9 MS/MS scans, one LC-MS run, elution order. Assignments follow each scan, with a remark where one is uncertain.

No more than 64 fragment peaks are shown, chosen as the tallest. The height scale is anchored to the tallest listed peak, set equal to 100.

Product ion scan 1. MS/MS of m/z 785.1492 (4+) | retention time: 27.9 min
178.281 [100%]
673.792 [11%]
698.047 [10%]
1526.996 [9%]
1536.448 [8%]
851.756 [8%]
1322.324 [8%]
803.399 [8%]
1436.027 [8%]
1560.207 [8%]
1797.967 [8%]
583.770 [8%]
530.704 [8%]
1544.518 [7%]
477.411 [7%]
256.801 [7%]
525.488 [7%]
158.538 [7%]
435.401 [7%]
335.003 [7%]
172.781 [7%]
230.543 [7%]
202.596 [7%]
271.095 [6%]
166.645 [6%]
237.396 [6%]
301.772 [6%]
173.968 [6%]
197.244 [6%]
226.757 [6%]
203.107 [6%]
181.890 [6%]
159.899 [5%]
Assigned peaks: no assignments
Rank 1: none found

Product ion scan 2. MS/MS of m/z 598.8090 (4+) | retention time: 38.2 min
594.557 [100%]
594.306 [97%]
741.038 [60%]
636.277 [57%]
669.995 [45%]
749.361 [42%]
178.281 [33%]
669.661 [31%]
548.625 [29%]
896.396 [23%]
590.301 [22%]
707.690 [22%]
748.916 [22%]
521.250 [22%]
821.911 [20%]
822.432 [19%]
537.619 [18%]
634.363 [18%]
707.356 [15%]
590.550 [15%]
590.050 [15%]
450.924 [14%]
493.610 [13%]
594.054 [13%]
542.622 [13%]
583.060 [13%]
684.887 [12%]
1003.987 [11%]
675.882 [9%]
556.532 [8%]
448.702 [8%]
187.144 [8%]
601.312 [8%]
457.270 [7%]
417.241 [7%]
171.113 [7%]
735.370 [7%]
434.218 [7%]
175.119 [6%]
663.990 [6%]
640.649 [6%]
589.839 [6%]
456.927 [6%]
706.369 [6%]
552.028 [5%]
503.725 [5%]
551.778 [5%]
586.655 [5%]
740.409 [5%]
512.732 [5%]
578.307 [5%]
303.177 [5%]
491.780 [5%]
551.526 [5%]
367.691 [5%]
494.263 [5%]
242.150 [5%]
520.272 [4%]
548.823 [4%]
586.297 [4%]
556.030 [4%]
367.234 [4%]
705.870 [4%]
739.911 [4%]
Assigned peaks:
| m/z | ion |
|---|---|
| 175.119 | y1 |
| 303.177 | y2 |
| 434.218 | y3 |
| 521.250 | y4 |
| 636.277 | y5 |
| 749.361 | y6 |
| 896.396 | y7 |
| 448.702 | y7^2 |
| 512.732 | y8^2 |
| 601.312 | b5 |
| 491.780 | b9^2 |
| 634.363 | b12^2 |
| 684.887 | b13^2 |
| 456.927 | b13^3 |
| 748.916 | b14^2 |
| 822.432 | b15^2 |
| 548.625 | b15^3 |
| 503.725 | y8-H2O^2 |
| 589.839 | b11-H2O^2 |
| 675.882 | b13-H2O^2 |
| 739.911 | b14-H2O^2 |
| 740.409 | b14-NH3^2 |
| 594.306 | precursor-H2O^4 |
| 594.557 | precursor-NH3^4 |
| 171.113 | int LG |
| 242.150 | int ALG |
Rank 1: KC[+71.0371]NALGKPVITATQM[+15.9949]LDSMQR
How sure: 0.90

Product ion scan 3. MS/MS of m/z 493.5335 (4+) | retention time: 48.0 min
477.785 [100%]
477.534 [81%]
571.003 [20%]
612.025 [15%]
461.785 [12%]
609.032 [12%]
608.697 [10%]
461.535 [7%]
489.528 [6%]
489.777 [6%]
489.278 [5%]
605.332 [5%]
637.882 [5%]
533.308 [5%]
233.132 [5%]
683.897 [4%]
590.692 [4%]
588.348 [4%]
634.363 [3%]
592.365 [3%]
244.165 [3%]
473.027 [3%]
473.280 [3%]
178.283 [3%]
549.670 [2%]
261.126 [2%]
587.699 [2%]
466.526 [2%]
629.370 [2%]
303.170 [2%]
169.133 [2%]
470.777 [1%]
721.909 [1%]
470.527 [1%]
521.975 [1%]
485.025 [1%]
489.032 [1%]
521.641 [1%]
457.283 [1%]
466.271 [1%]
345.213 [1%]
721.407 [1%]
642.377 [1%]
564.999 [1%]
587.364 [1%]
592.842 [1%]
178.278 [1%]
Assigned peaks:
| m/z | ion |
|---|---|
| 244.165 | y2 |
| 345.213 | y3 |
| 605.332 | y5 |
| 303.170 | y5^2 |
| 592.365 | y10^2 |
| 721.407 | y12^2 |
| 533.308 | y13^3 |
| 571.003 | y14^3 |
| 608.697 | y15^3 |
| 261.126 | b2 |
| 634.363 | b10^2 |
| 683.897 | b11^2 |
| 233.132 | a2 |
| 477.534 | precursor-CH4SO^4 |
| 489.032 | precursor-H2O^4 |
| 489.278 | precursor-NH3^4 |
| 477.785 | precursor-CH4SO^4 13C |
| 489.528 | precursor-NH3^4 13C |
| 489.777 | precursor-NH3^4 13C2 |
| 609.032 | y15^3 13C |
| 721.909 | y12^2 13C |
Rank 1: M(+15.99)LLREEIRPLVIM(+15.99)TPK
How sure: 0.99

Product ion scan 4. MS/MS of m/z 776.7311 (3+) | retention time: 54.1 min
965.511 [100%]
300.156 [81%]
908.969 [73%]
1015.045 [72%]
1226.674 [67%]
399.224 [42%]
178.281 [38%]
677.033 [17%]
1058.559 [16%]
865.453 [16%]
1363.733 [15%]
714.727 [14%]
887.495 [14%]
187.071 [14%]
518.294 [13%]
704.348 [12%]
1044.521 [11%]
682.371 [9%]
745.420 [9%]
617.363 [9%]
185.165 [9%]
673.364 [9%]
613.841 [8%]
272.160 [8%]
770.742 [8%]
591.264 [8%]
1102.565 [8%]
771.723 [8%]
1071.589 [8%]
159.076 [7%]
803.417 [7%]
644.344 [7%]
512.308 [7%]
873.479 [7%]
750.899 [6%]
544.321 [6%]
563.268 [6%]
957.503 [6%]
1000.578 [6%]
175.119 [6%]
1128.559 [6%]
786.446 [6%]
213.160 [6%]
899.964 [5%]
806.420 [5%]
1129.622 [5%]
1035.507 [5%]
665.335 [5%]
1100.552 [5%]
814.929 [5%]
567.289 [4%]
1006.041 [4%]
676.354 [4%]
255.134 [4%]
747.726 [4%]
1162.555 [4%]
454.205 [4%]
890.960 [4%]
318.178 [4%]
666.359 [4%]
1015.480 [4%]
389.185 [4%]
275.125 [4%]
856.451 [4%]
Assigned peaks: no assignments
Rank 1: no reliable match

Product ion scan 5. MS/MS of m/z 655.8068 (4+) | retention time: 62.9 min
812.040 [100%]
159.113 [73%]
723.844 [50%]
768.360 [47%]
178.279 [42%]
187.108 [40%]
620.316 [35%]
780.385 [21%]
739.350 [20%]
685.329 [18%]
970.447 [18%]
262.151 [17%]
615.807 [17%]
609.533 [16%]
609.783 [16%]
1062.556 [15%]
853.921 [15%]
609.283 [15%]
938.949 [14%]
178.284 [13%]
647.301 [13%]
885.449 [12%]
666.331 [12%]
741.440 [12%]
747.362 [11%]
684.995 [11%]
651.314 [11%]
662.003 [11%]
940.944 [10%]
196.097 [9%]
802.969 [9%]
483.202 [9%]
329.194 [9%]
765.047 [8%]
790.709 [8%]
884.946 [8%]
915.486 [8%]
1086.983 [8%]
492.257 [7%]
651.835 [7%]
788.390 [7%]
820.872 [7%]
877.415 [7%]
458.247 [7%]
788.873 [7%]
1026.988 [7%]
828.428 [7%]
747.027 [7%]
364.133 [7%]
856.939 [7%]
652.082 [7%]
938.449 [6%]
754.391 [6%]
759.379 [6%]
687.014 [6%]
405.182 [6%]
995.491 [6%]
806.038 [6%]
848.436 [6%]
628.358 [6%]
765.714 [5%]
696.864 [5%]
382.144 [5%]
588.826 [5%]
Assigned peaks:
| m/z | ion |
|---|---|
| 262.151 | y2 |
| 820.872 | y13^2 |
| 877.415 | y14^2 |
| 970.447 | y16^2 |
| 647.301 | y16^3 |
| 1026.988 | y17^2 |
| 684.995 | y17^3 |
| 739.350 | y18^3 |
| 768.360 | y19^3 |
| 812.040 | y20^3 |
| 609.283 | y20^4 |
| 187.108 | b2 |
| 405.182 | b4 |
| 788.873 | y13-CH4SO^2 |
| 938.449 | y16-CH4SO^2 |
| 159.113 | a2 |
| 364.133 | int MSY-H2O |
| 382.144 | int MSY |
| 609.533 | y20^4 13C |
| 609.783 | y20^4 13C2 |
| 685.329 | y17^3 13C |
| 938.949 | y16-CH4SO^2 13C |
Rank 1: SVMSYIDAINLAM(+15.99)KEEM(+15.99)ERDSR
How sure: 0.90

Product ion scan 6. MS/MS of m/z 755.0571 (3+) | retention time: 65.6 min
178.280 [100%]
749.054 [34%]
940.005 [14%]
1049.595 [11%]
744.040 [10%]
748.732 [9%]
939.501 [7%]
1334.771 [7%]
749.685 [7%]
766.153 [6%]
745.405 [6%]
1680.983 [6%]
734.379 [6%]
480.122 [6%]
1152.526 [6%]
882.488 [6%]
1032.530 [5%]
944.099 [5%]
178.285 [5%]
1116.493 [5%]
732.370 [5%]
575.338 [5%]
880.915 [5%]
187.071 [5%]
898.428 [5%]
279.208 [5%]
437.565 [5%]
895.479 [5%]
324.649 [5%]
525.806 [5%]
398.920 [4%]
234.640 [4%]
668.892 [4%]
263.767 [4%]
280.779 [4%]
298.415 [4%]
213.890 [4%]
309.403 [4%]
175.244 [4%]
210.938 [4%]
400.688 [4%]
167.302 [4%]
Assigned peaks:
| m/z | ion |
|---|---|
| 1049.595 | y9 |
| 1334.771 | y12 |
| 939.501 | y17^2 |
| 1032.530 | y19^2 |
| 749.054 | precursor-H2O^3 |
| 940.005 | y17^2 13C |
Rank 1: QAGEDNNSISVVFTLDNAIKK
How sure: 0.60

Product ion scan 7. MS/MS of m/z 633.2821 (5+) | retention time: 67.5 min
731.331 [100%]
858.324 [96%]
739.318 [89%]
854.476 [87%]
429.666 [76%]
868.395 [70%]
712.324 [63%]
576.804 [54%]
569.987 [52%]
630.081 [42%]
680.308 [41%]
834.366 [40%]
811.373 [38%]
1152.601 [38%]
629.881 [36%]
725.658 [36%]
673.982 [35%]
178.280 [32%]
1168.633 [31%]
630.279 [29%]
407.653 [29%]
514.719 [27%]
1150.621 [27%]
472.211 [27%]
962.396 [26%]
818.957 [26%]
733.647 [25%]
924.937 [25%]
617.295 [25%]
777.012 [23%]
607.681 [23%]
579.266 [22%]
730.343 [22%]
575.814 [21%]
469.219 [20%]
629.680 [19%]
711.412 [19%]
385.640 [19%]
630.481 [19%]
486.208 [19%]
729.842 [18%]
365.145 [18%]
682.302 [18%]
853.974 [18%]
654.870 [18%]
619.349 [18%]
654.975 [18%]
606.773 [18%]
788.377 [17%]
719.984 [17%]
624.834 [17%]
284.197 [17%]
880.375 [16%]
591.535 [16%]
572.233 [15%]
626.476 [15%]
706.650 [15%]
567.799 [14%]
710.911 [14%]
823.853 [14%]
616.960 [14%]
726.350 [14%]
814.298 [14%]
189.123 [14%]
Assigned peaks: no assignments
Rank 1: no confident match

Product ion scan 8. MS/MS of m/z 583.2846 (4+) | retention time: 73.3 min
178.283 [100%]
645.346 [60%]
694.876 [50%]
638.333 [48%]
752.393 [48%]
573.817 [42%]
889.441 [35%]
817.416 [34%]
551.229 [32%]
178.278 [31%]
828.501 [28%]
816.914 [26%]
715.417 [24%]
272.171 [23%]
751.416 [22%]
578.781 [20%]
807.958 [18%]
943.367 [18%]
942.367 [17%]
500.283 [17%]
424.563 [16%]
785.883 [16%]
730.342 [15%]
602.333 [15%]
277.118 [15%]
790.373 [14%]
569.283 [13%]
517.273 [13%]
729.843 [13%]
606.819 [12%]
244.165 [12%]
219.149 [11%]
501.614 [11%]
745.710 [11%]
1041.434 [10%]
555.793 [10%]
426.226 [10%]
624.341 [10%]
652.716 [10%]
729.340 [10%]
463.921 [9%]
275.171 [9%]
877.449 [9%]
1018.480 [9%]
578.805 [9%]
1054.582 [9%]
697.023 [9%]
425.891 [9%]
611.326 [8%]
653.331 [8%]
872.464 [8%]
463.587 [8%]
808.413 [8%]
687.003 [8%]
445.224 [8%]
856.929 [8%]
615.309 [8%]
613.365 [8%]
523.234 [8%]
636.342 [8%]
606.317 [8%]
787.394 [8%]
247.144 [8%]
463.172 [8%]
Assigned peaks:
| m/z | ion |
|---|---|
| 645.346 | y10^2 |
| 694.876 | y11^2 |
| 463.587 | y11^3 |
| 752.393 | y12^2 |
| 816.914 | y13^2 |
| 551.229 | b5 |
| 942.367 | b8 |
| 1041.434 | b9 |
| 636.342 | y10-H2O^2 |
| 808.413 | y13-NH3^2 |
| 578.781 | precursor-H2O^4 |
| 463.921 | y11^3 13C |
| 817.416 | y13^2 13C |
| 943.367 | b8 13C |
Rank 1: MAANYFEDVEIIELHHDRK
How sure: 0.40

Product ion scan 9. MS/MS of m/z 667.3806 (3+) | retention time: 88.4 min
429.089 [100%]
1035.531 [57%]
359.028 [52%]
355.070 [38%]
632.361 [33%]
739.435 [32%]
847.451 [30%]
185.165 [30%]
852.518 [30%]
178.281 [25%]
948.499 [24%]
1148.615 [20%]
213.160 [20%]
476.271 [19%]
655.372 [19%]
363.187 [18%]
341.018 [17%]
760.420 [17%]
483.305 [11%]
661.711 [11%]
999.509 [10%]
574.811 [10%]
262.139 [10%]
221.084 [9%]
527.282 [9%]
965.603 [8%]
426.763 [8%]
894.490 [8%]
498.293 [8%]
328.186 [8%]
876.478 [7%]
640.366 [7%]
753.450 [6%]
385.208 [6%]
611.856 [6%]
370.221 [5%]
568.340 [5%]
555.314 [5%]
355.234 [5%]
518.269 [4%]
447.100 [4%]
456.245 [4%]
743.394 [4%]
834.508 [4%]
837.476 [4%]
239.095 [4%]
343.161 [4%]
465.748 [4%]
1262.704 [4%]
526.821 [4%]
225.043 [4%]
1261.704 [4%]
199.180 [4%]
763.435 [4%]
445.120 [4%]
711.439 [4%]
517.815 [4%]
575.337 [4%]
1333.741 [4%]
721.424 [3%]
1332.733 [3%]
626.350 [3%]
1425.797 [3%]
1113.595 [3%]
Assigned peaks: no assignments
Rank 1: no confident match

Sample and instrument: The sample was obtained from Bacillus subtilis subsp. subtilis str. 168. Experimental condition: strain: 168; material: cells, soluble proteome; treatment: in-cell crosslinking with DSSO; extract: crosslinked peptides enriched by cation exchange and size exclusion chromatography. The sample was digested using trypsin. Instrument used: Orbitrap Fusion Lumos.